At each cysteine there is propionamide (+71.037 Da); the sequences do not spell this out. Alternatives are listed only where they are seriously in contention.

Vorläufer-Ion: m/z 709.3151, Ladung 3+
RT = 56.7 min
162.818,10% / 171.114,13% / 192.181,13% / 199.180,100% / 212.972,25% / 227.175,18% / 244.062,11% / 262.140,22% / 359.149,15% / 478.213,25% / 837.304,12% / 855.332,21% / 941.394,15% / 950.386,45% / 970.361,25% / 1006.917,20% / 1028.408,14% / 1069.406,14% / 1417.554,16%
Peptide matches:
  IISNSGHSFNVDFDDTDDK	highly likely
PTMs: none
Molecular formula: C90H132N24O36
Theoretical neutral mass: 2124.9236 Da
Bond coverage: 7 of 18
Organism: Bos taurus
Ion assignments: a2 199.180; b2 227.175; y2 262.140; y3-H2O 359.149; y4 478.213; y7 855.332; y17-H2O++ 941.394; y17++ 950.386; y8 970.361; y18++ 1006.917; y12 1417.554

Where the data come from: Sample organism: Bos taurus. The sample: strain: German Holstein; material: kidney cortex and medulla; medium: total mixed ration, 15% crude protein. Protein digestion was performed with trypsin. The instrument in this experiment was Q Exactive HF.